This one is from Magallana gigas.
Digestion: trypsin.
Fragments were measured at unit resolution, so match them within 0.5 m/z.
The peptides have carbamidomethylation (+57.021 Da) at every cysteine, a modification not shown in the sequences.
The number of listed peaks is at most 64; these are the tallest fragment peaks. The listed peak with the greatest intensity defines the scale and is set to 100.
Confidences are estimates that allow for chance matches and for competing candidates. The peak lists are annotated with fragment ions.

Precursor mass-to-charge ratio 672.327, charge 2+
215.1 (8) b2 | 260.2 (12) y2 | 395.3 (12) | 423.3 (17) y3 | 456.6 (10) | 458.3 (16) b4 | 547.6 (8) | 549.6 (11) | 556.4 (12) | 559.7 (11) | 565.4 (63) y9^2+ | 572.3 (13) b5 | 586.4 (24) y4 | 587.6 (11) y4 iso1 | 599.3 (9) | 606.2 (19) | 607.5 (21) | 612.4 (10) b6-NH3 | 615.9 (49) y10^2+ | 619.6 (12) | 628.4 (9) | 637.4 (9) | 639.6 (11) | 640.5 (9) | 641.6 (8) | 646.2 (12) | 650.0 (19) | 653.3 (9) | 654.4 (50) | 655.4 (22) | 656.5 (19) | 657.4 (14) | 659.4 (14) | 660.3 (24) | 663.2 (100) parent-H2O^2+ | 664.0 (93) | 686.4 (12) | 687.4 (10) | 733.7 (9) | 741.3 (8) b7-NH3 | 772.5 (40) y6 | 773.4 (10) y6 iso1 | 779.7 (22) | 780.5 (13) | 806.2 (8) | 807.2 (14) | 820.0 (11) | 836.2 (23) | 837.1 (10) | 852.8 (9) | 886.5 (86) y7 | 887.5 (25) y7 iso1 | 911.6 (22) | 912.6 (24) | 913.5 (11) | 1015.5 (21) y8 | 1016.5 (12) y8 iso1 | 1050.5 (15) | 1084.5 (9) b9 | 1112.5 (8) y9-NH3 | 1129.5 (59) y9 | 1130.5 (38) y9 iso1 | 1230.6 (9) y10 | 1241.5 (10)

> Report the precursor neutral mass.
Mass (neutral) 1342.639 Da, computed as (m/z − 1.00728) × 2.

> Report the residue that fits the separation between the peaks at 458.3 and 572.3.
Observed 114.0, residue mass 114.0, matched to asparagine (N).

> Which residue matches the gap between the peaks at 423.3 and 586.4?
Measured gap 163.1 versus residue mass 163.1: a match to tyrosine (Y).

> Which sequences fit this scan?
1. ITNENGEYYLK (prob. 99%)

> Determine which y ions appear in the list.
y2, y3, y4, y6, y7, y8, y9 and y10.

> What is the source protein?
Uncharacterized protein (A0A8W8IGZ7), residues 378 to 388; the same sequence is also encoded elsewhere (other genes: 3).

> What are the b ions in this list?
b2, b4, b5 and b9.

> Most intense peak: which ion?
The peak at m/z 663.2 is parent-H2O^2+: the whole peptide after loss of water.